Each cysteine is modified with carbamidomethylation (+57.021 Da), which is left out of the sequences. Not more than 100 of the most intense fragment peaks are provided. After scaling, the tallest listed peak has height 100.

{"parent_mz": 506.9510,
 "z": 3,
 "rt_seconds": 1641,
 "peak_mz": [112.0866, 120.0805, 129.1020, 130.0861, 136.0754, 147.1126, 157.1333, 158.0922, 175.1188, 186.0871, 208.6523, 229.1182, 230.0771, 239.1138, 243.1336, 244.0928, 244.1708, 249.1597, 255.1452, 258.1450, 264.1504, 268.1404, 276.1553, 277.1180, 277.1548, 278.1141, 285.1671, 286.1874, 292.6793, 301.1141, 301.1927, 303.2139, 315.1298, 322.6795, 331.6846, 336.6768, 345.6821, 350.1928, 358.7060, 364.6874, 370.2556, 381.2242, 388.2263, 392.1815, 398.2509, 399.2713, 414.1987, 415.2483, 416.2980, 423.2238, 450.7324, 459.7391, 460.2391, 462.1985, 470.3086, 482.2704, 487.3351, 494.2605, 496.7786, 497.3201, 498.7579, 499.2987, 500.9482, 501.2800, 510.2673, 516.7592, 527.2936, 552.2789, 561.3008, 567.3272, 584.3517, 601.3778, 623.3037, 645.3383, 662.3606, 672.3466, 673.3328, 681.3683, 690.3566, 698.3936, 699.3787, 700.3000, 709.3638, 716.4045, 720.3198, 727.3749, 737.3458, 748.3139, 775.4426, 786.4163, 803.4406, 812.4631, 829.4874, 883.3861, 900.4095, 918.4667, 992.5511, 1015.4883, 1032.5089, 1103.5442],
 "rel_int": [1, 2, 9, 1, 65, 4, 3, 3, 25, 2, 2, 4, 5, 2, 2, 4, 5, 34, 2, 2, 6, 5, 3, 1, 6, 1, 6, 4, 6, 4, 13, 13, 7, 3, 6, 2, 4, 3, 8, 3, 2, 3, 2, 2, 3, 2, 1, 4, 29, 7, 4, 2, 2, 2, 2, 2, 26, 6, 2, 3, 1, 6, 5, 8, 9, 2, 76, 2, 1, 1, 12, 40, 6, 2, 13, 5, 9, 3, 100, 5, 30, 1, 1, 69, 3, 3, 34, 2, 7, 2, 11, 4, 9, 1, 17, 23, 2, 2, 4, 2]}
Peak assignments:
690.36,b5
527.29,b4
716.40,y6
136.08,Y immonium
601.38,y5
699.38,y6-NH3
416.30,y3
487.34,y4
175.12,y1
918.47,b7
301.19,y5^2+
662.36,a5
303.21,y2
584.35,y5-NH3
803.44,b6
829.49,y7
673.33,b5-NH3
510.27,b4-NH3
501.28,p-NH3^3+
358.71,y6^2+
775.44,a6
292.68,y5-NH3^2+
499.30,a4
285.17,b2
264.15,b4^2+
230.08,internal DN
244.17,y4^2+
698.39,y6-H2O
500.95,p-H2O^3+
672.35,b5-H2O
268.14,b2-NH3
345.68,b5^2+
229.12,internal ID
450.73,b7-H2O^2+
812.46,y7-NH3
301.11,internal DNA
1032.51,b8
286.19,y2-NH3
415.25,y7^2+
158.09,y1-NH3
381.22,b3-NH3
398.25,b3
350.19,y6-NH3^2+
1103.54,b9
208.65,y3^2+
255.15,b4-H2O^2+
992.55,y8
786.42,b6-NH3
399.27,y3-NH3
1015.49,b8-NH3
496.78,y8^2+
336.68,b5-H2O^2+
552.28,b9^2+
470.31,y4-NH3
460.24,b7^2+ isotope
243.13,internal IE
186.09,internal NA
370.26,a3
516.76,b8^2+
392.18,internal YID
459.74,b7^2+
561.30,y9^2+
414.20,internal IDNA
112.09,R-NH3 immonium
Assignment: QRIEYIDNALKR
Confidence: 0.99
Precursor error: -0.2 ppm
Explained intensity: 79%
Neutral mass: 1517.831 Da
Likely also present: LYNEAFEK, 2+, precursor 507.25. Ions: y1 147.11, y2 276.16, b2 277.15, y3 423.22, y4 494.26, y5 623.30, y6 737.35, y7 900.41

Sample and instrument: The sample under study is from Prevotella intermedia ATCC 25611 = DSM 20706. Conditions of this sample: strain: ATCC 25611; medium: brain-heart infusion and tryptic soy broth with hemin, vitamin K and cysteine; time: 24 h growth. Proteolysis: trypsin. Instrument | Orbitrap Fusion Lumos.